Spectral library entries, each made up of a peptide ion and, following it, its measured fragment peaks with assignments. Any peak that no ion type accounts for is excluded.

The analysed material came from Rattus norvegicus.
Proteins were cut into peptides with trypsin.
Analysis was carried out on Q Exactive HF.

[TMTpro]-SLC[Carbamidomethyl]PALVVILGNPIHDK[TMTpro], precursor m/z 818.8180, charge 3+
picco 110.071 int. 513 immonium H
picco 305.214 int. 188 whole tag
picco 392.246 int. 339 b1
picco 451.319 int. 360 y1
picco 566.346 int. 244 y2
picco 665.361 int. 466 b3
picco 703.407 int. 648 y3
picco 762.413 int. 174 b4
picco 833.450 int. 945 b5
picco 913.542 int. 509 y5
picco 946.534 int. 999 b6
picco 1045.603 int. 787 b7
picco 1084.605 int. 287 y7
picco 1144.672 int. 461 b8
picco 1197.690 int. 240 y8
Confidence: firm, 99%

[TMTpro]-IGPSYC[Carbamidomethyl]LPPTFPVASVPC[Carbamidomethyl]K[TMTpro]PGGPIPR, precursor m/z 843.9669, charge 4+
picco 120.081 int. 38 immonium F
picco 136.076 int. 132 immonium Y
picco 169.134 int. 28 int. PV-CO
picco 181.097 int. 40 int. PT-H2O
picco 197.128 int. 24 int. PV
picco 199.108 int. 21 int. PT
picco 268.166 int. 34 int. PVA
picco 272.172 int. 20 y2
picco 278.150 int. 42 int. PPT-H2O
picco 296.161 int. 52 int. PPT
picco 305.215 int. 27 whole tag
picco 355.198 int. 25 int. PVAS
picco 415.234 int. 54 int. FPVA
picco 418.299 int. 107 b1
picco 443.229 int. 71 int. PPTF
picco 475.320 int. 84 b2
picco 631.410 int. 20 a4
picco 641.395 int. 83 b4-H2O
picco 659.405 int. 151 b4
picco 693.405 int. 93 y7
picco 794.474 int. 39 a5
picco 804.458 int. 67 b5-H2O
picco 822.468 int. 158 b5
picco 954.504 int. 59 a6
picco 982.499 int. 240 b6
picco 1067.589 int. 75 a7
picco 1095.584 int. 239 b7
picco 1382.791 int. 560 y10
picco 1481.862 int. 55 y11
picco 1568.892 int. 129 y12
picco 1639.928 int. 160 y13
picco 1738.997 int. 65 y14
picco 1836.049 int. 498 y15
picco 1983.118 int. 100 y16
picco 2084.166 int. 48 y17
picco 2181.220 int. 154 y18
picco 2260.261 int. 63 y19-H2O
picco 2278.271 int. 999 y19
Confidence: firm, 99%

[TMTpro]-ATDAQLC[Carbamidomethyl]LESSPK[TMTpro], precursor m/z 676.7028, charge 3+
picco 200.103 int. 34 int. AQ
picco 215.139 int. 20 int. LE-CO
picco 243.134 int. 43 int. LE
picco 246.127 int. 106 int. LC[Carbamidomethyl]-CO
picco 274.122 int. 106 int. LC[Carbamidomethyl]
picco 305.214 int. 65 whole tag
picco 376.251 int. 65 b1
picco 385.154 int. 15 int. C[Carbamidomethyl]LE-H2O
picco 387.208 int. 26 int. LC[Carbamidomethyl]L
picco 403.164 int. 62 int. C[Carbamidomethyl]LE
picco 451.320 int. 176 y1
picco 477.299 int. 46 b2
picco 548.372 int. 923 y2
picco 592.326 int. 412 b3
picco 617.394 int. 22 y3-H2O
picco 635.405 int. 148 y3
picco 663.363 int. 481 b4
picco 704.426 int. 20 y4-H2O
picco 722.436 int. 228 y4
picco 763.426 int. 75 a5
picco 773.411 int. 18 b5-H2O
picco 791.421 int. 999 b5
picco 833.469 int. 47 y5-H2O
picco 851.478 int. 125 y5
picco 876.511 int. 40 a6
picco 887.479 int. 15 b6-NH3
picco 904.505 int. 521 b6
picco 964.563 int. 47 y6
picco 1036.540 int. 39 a7
picco 1047.508 int. 18 b7-NH3
picco 1064.536 int. 142 b7
picco 1124.594 int. 21 y7
picco 1177.621 int. 17 b8
Confidence: firm, 99%

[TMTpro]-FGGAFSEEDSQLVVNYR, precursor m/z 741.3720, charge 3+
picco 120.081 int. 999 immonium F
picco 136.076 int. 108 immonium Y
picco 175.119 int. 111 y1
picco 305.214 int. 139 whole tag
picco 452.225 int. 113 y3
picco 551.294 int. 241 y4
picco 566.326 int. 128 b3
picco 609.368 int. 77 a4
picco 637.363 int. 495 b4
picco 650.362 int. 293 y5
picco 763.447 int. 270 y6
picco 784.432 int. 324 b5
picco 853.454 int. 149 b6-H2O
picco 871.463 int. 180 b6
picco 891.505 int. 94 y7
picco 978.537 int. 145 y8
picco 1000.506 int. 137 b7
picco 1093.564 int. 141 y9
picco 1222.605 int. 83 y10
Confidence: firm, 99%